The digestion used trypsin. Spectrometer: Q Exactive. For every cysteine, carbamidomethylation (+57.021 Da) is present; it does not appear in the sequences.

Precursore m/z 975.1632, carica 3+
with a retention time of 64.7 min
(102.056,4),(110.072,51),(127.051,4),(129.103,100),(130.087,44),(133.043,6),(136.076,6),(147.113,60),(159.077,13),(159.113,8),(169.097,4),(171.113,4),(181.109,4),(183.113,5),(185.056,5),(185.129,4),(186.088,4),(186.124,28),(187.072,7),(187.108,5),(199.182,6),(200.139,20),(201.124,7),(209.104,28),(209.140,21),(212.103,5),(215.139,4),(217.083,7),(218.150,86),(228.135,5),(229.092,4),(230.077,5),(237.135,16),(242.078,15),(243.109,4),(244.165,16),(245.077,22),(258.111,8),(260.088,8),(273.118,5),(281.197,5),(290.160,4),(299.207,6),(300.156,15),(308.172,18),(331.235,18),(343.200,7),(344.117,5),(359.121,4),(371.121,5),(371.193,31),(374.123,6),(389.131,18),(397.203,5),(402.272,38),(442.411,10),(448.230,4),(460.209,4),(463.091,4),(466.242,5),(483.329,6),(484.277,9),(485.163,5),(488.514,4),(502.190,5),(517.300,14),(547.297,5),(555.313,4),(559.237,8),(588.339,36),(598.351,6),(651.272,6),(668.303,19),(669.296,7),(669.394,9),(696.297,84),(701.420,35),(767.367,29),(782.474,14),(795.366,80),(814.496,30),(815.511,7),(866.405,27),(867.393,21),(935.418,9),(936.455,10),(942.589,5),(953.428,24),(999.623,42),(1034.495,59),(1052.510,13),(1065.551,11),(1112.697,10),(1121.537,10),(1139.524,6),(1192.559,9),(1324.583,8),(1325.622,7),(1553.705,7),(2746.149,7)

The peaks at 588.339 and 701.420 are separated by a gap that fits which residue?
With a residue mass of 113.084, leucine or isoleucine (L/I) matches the gap of 113.081.

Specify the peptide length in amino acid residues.
A total of 29 residues.

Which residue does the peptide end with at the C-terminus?
K (lysine).

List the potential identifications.
  GSDEVAHVASVSANNDEEIGKILADAIAK	0.99

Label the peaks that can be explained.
[(147.113, "y1"), (218.150, "y2"), (331.235, "y3"), (402.272, "y4"), (517.300, "y5"), (588.339, "y6"), (701.420, "y7"), (814.496, "y8"), (999.623, "y10"), (1112.697, "y11"), (260.088, "b3"), (389.131, "b4"), (559.237, "b6"), (696.297, "b7"), (795.366, "b8"), (866.405, "b9"), (953.428, "b10"), (1052.510, "b11"), (1139.524, "b12"), (129.103, "y1-18"), (130.087, "y1-17"), (200.139, "y2-18"), (201.124, "y2-17"), (127.051, "b2-18"), (242.078, "b3-18"), (371.121, "b4-18"), (935.418, "b10-18"), (1034.495, "b11-18"), (1192.559, "b13-18"), (668.303, "a7"), (767.367, "a8"), (159.077, "int. AS"), (159.113, "int. SV-28"), (169.097, "int. SV-18"), (171.113, "int. VA"), (181.109, "int. AH-28"), (185.129, "int. LA"), (186.088, "int. AN"), (186.124, "int. GK"), (187.072, "int. AD"), (187.108, "int. SV"), (209.104, "int. AH"), (209.140, "int. HV-28"), (217.083, "int. DE-28"), (229.092, "int. NN"), (230.077, "int. ND"), (237.135, "int. HV"), (245.077, "int. DE"), (258.111, "int. ADA"), (273.118, "int. SAN"), (299.207, "int. IGK"), (300.156, "int. EVA"), (308.172, "int. VAH"), (359.121, "int. NDE"), (371.193, "int. LADA"), (374.123, "int. DEE"), (102.056, "immonium E"), (110.072, "immonium H")]

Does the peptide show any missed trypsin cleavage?
1 found, after K21.

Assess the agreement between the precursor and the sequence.
The expected m/z is 975.1596, making the error +3.7 ppm.